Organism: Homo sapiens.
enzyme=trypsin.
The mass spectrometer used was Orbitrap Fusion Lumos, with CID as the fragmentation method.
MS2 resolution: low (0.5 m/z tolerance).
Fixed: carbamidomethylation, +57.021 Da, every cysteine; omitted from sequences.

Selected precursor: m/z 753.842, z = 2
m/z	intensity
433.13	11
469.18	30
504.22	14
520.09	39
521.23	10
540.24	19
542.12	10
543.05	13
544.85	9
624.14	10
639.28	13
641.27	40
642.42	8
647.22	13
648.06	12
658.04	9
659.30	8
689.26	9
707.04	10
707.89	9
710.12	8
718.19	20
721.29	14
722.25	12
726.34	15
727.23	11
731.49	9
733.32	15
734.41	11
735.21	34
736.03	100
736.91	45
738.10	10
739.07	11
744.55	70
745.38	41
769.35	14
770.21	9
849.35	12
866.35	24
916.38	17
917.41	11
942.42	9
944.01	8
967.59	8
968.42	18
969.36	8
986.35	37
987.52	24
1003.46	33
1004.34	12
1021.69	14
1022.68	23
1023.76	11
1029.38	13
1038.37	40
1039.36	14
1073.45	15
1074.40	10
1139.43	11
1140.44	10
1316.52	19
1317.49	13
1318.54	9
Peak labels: 469.18 is y4, 504.22 is b4, 540.24 is y5, 641.27 is y6, 642.42 is y6 M+1, 721.29 is b6-NH3, 744.55 is parent-H2O++, 769.35 is y7, 849.35 is b7-NH3, 866.35 is b7, 916.38 is y8, 917.41 is y8 M+1, 967.59 is b8, 986.35 is y9-NH3, 987.52 is y9-NH3 M+1, 1003.46 is y9, 1004.34 is y9 M+1, 1038.37 is b9, 1039.36 is b9 M+1, 1139.43 is b10, 1140.44 is b10 M+1
Candidate: ENLFSFQTATTTM[Oxidation], confident, 99%
Mods: oxidation on M13
Molecular formula: C65H99N15O24S
Monoisotopic mass: 1505.6708 Da
Matched intensity: 40%
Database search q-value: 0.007
Source protein: NMDA receptor synaptonuclear signaling and neuronal migration factor (NSMF, Q6X4W1)
Species: Homo sapiens
Specificity: one end was not made by the enzyme